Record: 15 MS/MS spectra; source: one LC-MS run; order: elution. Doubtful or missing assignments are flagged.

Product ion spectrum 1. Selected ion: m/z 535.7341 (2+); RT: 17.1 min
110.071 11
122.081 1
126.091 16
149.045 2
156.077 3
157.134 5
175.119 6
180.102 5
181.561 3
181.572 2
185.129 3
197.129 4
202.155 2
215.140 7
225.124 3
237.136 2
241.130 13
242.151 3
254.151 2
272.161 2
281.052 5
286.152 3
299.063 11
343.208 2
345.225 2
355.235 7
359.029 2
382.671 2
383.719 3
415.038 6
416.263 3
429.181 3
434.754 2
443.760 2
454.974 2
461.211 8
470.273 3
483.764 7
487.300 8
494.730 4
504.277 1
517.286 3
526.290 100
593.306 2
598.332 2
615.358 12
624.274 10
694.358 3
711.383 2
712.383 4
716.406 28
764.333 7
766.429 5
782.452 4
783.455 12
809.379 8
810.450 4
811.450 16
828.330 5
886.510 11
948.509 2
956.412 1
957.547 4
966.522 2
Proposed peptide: ELGM(+15.99)YGNDR
Assignment confidence: probable, 90%
Runners-up: -
Intensity explained: 12%
Bonds covered: 4 of 8
Peak annotations: y5 (624.274) | y4 (461.211) | y7-CH4SO (764.333) | a2 (215.140) | y1 (175.119) | y7 (828.330) | b2-H2O (225.124) | b4-H2O (429.181) | a3 (272.161)

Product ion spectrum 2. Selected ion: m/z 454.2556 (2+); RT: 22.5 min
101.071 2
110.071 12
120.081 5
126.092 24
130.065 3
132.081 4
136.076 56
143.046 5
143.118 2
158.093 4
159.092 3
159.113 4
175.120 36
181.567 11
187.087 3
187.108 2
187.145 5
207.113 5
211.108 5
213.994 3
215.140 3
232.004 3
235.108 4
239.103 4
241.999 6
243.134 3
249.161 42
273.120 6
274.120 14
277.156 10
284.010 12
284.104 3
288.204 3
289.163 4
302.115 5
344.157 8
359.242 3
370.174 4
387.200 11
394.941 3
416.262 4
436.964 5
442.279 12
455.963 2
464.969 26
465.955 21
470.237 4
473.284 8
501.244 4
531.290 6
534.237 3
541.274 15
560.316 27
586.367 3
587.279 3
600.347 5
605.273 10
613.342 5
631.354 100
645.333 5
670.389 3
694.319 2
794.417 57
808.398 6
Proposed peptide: IYASNAIR
Assignment confidence: secure, 99%
Runners-up: -
Intensity explained: 55%
Bonds covered: 7 of 7
Peak annotations: y6 (631.354) | y7 (794.417) | imm(Y) (136.076) | a2 (249.161) | y1 (175.120) | y5 (560.316) | b2 (277.156) | y4 (473.284) | internal ASNA (344.157) | internal ASN (273.120) | y6-H2O (613.342) | internal YA-CO (207.113) | y1-NH3 (158.093) | internal YA (235.108) | y2 (288.204) | y3 (359.242)

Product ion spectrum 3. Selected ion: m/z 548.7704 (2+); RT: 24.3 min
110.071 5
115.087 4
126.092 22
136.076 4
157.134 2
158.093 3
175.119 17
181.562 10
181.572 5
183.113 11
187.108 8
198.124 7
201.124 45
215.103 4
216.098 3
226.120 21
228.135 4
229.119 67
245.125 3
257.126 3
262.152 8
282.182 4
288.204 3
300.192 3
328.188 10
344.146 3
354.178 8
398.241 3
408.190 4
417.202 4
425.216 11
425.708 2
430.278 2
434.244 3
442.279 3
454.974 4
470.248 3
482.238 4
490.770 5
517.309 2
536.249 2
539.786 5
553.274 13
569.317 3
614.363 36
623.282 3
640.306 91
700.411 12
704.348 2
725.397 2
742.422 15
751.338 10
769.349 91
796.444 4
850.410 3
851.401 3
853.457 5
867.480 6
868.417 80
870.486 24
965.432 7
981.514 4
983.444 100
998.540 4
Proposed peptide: IDVESQYSR
Assignment confidence: secure, 99%
Runners-up: -
Intensity explained: 69%
Bonds covered: 8 of 8
Peak annotations: y8 (983.444) | y6 (769.349) | y5 (640.306) | y7 (868.417) | b2 (229.119) | a2 (201.124) | y1 (175.119) | y4 (553.274) | y3 (425.216) | b3 (328.188) | y6-H2O (751.338) | internal DV-CO (187.108) | y2 (262.152) | y8-H2O (965.432) | imm(Y) (136.076) | y3-NH3 (408.190) | internal DV (215.103) | internal SQ (216.098) | internal DVE (344.146) | y5-NH3 (623.282) | a3 (300.192) | y2-NH3 (245.125) | y1-NH3 (158.093) | y7-H2O (850.410) | y4-NH3 (536.249) | y7-H2O++ (425.708)

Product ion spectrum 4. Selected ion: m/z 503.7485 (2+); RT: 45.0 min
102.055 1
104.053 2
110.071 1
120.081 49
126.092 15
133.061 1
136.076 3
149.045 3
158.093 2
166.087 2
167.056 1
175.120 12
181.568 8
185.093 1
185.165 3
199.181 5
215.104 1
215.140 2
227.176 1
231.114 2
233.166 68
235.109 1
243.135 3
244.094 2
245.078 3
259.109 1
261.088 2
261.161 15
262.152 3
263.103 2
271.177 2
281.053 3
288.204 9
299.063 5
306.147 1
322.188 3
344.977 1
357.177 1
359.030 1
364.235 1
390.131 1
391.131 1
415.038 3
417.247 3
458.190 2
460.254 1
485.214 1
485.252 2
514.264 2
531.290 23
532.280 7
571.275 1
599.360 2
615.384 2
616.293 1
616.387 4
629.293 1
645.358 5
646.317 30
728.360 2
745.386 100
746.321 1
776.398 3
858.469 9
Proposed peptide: ETMIDELR
Assignment confidence: probable, 90%
Runners-up: -
Intensity explained: 10%
Bonds covered: 6 of 7
Peak annotations: y1 (175.120) | y2 (288.204) | y4 (532.280) | y5 (645.358) | y3 (417.247) | y6 (776.398) | imm(M) (104.053) | y1-NH3 (158.093) | y4-H2O (514.264) | y2-NH3 (271.177) | a1 (102.055)
Looks chimeric with: FIVDNELR [z=2] - b2 (261.161) | y4 (531.290) | y5 (646.317) | y6 (745.386) | y7 (858.469)

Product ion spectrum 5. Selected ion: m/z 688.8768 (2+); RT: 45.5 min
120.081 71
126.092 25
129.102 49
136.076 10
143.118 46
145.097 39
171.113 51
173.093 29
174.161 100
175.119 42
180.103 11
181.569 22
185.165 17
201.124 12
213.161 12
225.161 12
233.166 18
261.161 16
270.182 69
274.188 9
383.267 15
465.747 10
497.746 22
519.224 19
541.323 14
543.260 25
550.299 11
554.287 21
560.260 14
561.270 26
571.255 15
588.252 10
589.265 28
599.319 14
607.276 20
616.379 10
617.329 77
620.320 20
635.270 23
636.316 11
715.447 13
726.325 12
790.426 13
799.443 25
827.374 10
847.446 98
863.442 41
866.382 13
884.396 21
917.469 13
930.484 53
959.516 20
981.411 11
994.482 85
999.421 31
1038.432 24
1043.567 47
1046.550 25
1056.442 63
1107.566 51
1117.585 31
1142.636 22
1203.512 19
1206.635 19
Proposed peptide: AVVLM(+15.99)GK(+42.01)NTMVR
Assignment confidence: secure, 98%
Runners-up: -
Intensity explained: 39%
Bonds covered: 8 of 11
Peak annotations: y7 (847.446) | y8 (994.482) | b3 (270.182) | y8-CH4SO (930.484) | y9 (1107.566) | b2 (171.113) | y9-CH4SO (1043.567) | a2 (143.118) | y1 (175.119) | imm(K(ac)-NH3) (126.092) | y8++ (497.746) | y10-CH4SO (1142.636) | y9++ (554.287) | y5 (620.320) | y10 (1206.635) | b4 (383.267) | y6 (790.426) | y8-CH4SO++ (465.747) | y2 (274.188)

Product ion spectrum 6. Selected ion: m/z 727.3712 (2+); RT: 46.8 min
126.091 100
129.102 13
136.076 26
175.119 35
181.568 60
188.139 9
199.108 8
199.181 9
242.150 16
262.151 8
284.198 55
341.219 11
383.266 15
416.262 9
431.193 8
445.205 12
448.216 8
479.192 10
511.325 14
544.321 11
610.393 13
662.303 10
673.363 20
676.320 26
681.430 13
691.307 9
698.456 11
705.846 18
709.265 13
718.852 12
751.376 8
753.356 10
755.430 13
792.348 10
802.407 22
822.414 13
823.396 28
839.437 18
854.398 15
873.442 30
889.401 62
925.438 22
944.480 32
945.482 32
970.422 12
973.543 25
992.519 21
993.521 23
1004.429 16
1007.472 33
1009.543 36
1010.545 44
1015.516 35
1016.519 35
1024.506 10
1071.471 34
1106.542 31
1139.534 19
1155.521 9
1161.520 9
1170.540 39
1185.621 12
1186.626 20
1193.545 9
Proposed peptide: LK(+42.01)VTM(+15.99)FGAAC(+57.02)AAR
Assignment confidence: secure, 98%
Runners-up: -
Intensity explained: 31%
Bonds covered: 6 of 12
Peak annotations: imm(K(ac)-NH3) (126.091) | b2 (284.198) | y11 (1170.540) | y1 (175.119) | y10 (1071.471) | y10-CH4SO (1007.472) | y11-CH4SO (1106.542) | y8 (823.396) | y7 (676.320) | b3 (383.266) | precursor-NH3++ (718.852) | y9 (970.422)

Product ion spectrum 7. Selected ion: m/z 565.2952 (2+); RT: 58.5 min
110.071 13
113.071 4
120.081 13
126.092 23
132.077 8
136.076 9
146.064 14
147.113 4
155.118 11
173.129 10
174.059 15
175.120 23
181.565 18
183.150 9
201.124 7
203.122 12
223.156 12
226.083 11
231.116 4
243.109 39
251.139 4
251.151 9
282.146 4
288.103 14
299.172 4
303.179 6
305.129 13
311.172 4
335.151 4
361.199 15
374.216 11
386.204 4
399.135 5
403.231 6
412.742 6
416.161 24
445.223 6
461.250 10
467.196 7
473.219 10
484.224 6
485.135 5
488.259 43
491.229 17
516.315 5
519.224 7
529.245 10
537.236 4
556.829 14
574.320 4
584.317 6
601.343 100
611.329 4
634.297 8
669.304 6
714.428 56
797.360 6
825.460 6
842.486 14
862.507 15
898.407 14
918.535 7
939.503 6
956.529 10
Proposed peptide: (+42.01)-MNQILNAQR
Assignment confidence: secure, 99%
Runners-up: -
Intensity explained: 51%
Bonds covered: 8 of 8
Peak annotations: y5 (601.343) | y6 (714.428) | y4 (488.259) | internal NQ (243.109) | b3 (416.161) | y1 (175.120) | b1 (174.059) | y7 (842.486) | a1 (146.064) | b2 (288.103) | y3 (374.216) | y8 (956.529) | b4 (529.245) | y2 (303.179) | y7-NH3 (825.460) | y8-NH3 (939.503) | y5-NH3 (584.317) | b3-NH3 (399.135) | internal LNA (299.172)

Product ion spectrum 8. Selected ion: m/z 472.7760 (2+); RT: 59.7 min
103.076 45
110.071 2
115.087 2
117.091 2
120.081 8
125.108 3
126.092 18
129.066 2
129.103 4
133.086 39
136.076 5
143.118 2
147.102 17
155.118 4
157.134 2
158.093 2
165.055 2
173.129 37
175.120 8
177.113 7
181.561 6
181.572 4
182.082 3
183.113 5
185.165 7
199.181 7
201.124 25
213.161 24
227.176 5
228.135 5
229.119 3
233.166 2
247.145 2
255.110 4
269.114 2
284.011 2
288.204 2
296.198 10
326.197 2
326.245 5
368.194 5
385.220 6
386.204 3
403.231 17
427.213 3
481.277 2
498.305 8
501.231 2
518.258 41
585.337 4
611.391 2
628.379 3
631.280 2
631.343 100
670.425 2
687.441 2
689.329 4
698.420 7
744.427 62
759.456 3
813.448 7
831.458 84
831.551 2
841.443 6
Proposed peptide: LSILDRLD
Assignment confidence: secure, 99%
Runners-up: -
Intensity explained: 60%
Bonds covered: 6 of 7
Peak annotations: y5 (631.343) | y7 (831.458) | y6 (744.427) | y4 (518.258) | a2 (173.129) | b2 (201.124) | y3 (403.231) | b3-H2O (296.198) | internal ILDR (498.305) | internal IL-CO (199.181) | y7-H2O (813.448) | b6 (698.420) | y3-H2O (385.220) | b2-H2O (183.113) | internal IL (227.176) | y2-H2O (229.119) | y3-NH3 (386.204) | a6 (670.425) | y4-NH3 (501.231)

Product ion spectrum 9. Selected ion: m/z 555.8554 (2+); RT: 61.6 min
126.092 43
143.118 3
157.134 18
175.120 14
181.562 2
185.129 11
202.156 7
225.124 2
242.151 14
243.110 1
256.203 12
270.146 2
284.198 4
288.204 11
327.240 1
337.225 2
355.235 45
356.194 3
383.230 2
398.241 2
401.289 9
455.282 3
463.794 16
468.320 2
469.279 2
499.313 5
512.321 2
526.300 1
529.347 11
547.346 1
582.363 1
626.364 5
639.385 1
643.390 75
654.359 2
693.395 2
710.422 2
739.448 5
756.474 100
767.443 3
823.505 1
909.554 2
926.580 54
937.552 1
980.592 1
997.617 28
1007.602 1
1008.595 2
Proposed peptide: LAK(+42.01)LNQLLR
Assignment confidence: secure, 99%
Runners-up: -
Intensity explained: 95%
Bonds covered: 8 of 8
Peak annotations: y6 (756.474) | y5 (643.390) | y7 (926.580) | b3 (355.235) | imm(K(ac)-NH3) (126.092) | y8 (997.617) | a2 (157.134) | y7++ (463.794) | internal AK(+42.01) (242.151) | y1 (175.120) | internal K(+42.01)L-CO (256.203) | y2 (288.204) | y4 (529.347) | b2 (185.129) | y3 (401.289) | y5-NH3 (626.364) | y8++ (499.313) | y6-NH3 (739.448) | internal K(+42.01)L (284.198) | imm(K(ac)) (143.118) | internal LNQ (356.194) | y7-NH3++ (455.282) | internal AK(+42.01)LN (469.279) | b4 (468.320) | internal K(+42.01)LN (398.241) | y7-NH3 (909.554) | b6 (710.422) | y4-NH3 (512.321) | b3-H2O (337.225) | b6-NH3 (693.395) | internal K(+42.01)LNQ (526.300) | b5 (582.363) | y8-NH3 (980.592) | a3 (327.240) | internal NQ (243.110) | b7 (823.505) | precursor-NH3++ (547.346)

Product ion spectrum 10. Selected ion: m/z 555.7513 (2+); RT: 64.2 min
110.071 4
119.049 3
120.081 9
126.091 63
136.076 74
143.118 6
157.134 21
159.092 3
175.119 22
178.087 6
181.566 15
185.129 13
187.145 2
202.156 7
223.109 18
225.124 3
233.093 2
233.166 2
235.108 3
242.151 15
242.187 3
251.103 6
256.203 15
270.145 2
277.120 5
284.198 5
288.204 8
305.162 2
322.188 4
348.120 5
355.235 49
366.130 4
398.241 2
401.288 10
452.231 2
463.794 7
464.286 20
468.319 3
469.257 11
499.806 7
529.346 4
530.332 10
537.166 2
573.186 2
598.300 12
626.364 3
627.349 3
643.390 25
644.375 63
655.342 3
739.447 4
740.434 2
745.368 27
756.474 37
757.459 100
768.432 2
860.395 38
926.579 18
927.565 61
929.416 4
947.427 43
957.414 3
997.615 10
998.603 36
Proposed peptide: YSDFEFFR
Assignment confidence: secure, 99%
Runners-up: -
Intensity explained: 29%
Bonds covered: 7 of 7
Peak annotations: imm(Y) (136.076) | y7 (947.427) | y6 (860.395) | y5 (745.368) | y1 (175.119) | a2 (223.109) | y4 (598.300) | y3 (469.257) | imm(F) (120.081) | b2 (251.103) | b3-H2O (348.120) | y2 (322.188) | b3 (366.130) | y7-H2O (929.416) | b2-H2O (233.093) | y3-NH3 (452.231) | y2-NH3 (305.162)

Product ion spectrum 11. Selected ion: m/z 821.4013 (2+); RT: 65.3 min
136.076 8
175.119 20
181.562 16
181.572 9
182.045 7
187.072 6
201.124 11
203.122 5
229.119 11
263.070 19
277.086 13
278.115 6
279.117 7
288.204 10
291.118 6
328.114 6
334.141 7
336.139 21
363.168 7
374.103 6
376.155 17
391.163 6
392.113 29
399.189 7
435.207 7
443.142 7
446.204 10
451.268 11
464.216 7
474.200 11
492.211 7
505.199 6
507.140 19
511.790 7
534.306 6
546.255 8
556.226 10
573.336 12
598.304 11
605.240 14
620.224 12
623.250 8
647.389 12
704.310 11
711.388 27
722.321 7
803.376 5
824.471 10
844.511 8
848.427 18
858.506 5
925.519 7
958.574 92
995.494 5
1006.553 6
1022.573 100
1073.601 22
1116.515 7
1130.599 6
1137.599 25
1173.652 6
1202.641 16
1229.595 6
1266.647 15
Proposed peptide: IDM(+15.99)EDPTIIM(+15.99)YIR
Assignment confidence: secure, 99%
Runners-up: -
Intensity explained: 61%
Bonds covered: 11 of 12
Peak annotations: y8 (1022.573) | y8-CH4SO (958.574) | internal DM(+15.99)E (392.113) | y5 (711.388) | y9 (1137.599) | y9-CH4SO (1073.601) | y1 (175.119) | internal DM(+15.99)ED (507.140) | b3 (376.155) | y10-CH4SO (1202.641) | y10 (1266.647) | y5-CH4SO (647.389) | b5 (620.224) | y4 (598.304) | b2 (229.119) | a2 (201.124) | y3 (451.268) | b5-CH4SO (556.226) | y6 (824.471) | y2 (288.204) | imm(Y) (136.076) | y7 (925.519) | y8++ (511.790) | y4-CH4SO (534.306) | internal DM(+15.99)E-H2O (374.103) | b4 (505.199)

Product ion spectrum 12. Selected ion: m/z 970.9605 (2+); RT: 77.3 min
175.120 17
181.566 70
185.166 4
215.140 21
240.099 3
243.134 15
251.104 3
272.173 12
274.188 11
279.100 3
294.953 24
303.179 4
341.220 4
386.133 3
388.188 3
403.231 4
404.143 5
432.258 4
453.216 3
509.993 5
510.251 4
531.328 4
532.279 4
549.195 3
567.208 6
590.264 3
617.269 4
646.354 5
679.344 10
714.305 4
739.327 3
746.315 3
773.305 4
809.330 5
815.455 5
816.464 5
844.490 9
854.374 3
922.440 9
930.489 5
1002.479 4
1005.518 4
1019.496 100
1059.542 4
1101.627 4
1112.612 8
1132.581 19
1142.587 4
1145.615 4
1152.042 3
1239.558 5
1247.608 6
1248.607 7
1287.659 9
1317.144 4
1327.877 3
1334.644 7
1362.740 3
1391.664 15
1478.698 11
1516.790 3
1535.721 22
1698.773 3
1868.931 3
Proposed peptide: ELYGSGSDIPGWFEEVR
Assignment confidence: secure, 99%
Runners-up: -
Intensity explained: 52%
Bonds covered: 14 of 16
Peak annotations: y8 (1019.496) | y14 (1535.721) | a2 (215.140) | y9 (1132.581) | y1 (175.120) | y12 (1391.664) | b2 (243.134) | y2 (274.188) | y13 (1478.698) | y5 (679.344) | y7 (922.440) | y11 (1334.644) | y10 isotope (1248.607) | y10 (1247.608) | b8 (809.330) | y3 (403.231) | y4 (532.279) | y8++ (510.251) | y8-NH3 (1002.479) | b3-H2O (388.188) | internal PGWFEE (746.315) | y15 (1698.773)

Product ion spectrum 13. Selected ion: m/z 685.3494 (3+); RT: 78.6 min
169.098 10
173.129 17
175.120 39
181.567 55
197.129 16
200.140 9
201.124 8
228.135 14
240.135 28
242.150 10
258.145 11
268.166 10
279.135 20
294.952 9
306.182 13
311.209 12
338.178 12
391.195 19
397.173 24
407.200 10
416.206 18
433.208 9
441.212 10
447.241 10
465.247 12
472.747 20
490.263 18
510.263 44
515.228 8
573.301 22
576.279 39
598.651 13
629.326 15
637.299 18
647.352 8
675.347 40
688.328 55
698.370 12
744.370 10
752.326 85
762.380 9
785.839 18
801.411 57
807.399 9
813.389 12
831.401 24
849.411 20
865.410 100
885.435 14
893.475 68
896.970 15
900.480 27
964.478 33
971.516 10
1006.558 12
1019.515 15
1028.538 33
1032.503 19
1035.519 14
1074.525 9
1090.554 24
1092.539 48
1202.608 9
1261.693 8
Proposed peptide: K(+42.01)YNQVSSLGAVLDM(+15.99)VTDR
Assignment confidence: favoured, 70%
Runners-up: (+42.01)-KYNQVSSLGAVLDM(+15.99)VTDR - outside chance, 30%
Peak annotations (first sequence): y7 (865.410) | y6 (752.326) | y7-CH4SO (801.411) | y6-CH4SO (688.328) | y10 (1092.539) | b9++ (510.263) | b5 (675.347) | b4 (576.279) | y1 (175.120) | y8 (964.478) | y10-CH4SO (1028.538) | internal SLG-H2O (240.135) | y8-CH4SO (900.480) | b10 (1090.554) | b7-H2O (831.401) | y5-CH4SO (573.301) | b7 (849.411) | b8-H2O++ (472.747) | y3 (391.195) | y4 (490.263) | y5 (637.299) | b7-H2O++ (416.206) | internal SL-CO (173.129) | b9 (1019.515) | y9 (1035.519) | internal QV (228.135) | a2 (306.182) | b5++ (338.178) | internal SLG (258.145) | y9-CH4SO (971.516) | b6-H2O (744.370) | internal LGA (242.150) | b6 (762.380) | y10-H2O (1074.525) | internal QV-CO (200.140) | y7++ (433.208) | a5 (647.352) | internal SL (201.124)

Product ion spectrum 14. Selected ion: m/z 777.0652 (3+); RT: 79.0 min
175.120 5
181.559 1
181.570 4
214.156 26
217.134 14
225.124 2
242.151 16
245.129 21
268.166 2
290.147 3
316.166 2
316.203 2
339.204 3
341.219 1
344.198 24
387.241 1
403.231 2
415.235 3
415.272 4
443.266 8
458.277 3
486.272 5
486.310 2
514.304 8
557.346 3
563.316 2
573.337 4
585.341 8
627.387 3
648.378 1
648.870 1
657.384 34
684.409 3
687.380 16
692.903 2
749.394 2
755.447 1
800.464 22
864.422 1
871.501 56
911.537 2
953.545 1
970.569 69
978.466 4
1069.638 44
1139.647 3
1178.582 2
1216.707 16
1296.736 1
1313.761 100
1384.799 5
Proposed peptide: ATLPLEDNPSISINDWTISSR
Assignment confidence: probable, 90%
Runners-up: -
Intensity explained: 3%
Bonds covered: 6 of 20
Peak annotations: y1 (175.120) | y8 (978.466) | y10 (1178.582) | y5 (563.316) | y6 (749.394) | b3-H2O (268.166) | y7 (864.422)

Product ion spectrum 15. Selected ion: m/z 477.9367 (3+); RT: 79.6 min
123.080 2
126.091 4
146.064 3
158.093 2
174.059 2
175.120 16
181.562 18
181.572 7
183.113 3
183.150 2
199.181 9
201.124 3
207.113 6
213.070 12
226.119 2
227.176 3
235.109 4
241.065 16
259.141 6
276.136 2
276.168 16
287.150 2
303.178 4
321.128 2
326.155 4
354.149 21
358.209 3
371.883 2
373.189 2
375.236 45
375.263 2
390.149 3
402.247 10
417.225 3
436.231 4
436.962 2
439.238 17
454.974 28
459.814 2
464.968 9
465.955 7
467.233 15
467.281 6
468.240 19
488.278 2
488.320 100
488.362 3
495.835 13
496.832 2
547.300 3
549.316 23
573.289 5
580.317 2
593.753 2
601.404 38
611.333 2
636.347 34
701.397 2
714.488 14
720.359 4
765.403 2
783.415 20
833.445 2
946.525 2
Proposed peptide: LPQFLIFHFNR
Assignment confidence: probable, 90%
Runners-up: -
Intensity explained: 8%
Bonds covered: 8 of 10
Peak annotations: y1 (175.120) | y4 (573.289) | y5 (720.359) | y3 (436.231) | y8++ (547.300) | y6++ (417.225) | y7 (946.525) | a2 (183.150) | y4++ (287.150) | y9++ (611.333) | y6 (833.445) | y1-NH3 (158.093)

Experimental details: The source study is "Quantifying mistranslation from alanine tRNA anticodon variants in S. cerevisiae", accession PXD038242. The specimen is from Saccharomyces cerevisiae. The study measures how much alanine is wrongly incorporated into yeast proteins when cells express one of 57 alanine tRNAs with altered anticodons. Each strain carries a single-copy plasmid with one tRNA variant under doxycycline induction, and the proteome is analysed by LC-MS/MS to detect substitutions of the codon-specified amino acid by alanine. Conditions of this sample: material: cells; medium: medium lacking leucine and uracil. Protein digestion was performed with trypsin. The measurements used Orbitrap Eclipse as the mass spectrometer and HCD for fragmentation.